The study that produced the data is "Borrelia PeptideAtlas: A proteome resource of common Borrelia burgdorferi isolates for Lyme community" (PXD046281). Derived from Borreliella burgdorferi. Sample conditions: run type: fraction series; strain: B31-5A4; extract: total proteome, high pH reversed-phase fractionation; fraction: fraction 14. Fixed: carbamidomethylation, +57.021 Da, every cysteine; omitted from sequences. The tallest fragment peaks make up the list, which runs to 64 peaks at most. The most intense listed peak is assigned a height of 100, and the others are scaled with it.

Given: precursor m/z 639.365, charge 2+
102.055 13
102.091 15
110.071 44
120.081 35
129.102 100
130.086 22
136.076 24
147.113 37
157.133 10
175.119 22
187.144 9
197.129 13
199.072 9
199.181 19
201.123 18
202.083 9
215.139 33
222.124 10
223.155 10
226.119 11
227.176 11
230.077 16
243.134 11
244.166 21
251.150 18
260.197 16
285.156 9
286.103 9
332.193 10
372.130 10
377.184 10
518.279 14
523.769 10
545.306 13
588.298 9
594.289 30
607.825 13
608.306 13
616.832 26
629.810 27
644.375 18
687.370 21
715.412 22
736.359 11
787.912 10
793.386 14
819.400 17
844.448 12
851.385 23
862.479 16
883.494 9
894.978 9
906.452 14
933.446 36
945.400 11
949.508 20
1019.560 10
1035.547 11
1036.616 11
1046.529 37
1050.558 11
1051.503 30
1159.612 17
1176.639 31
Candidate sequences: not identified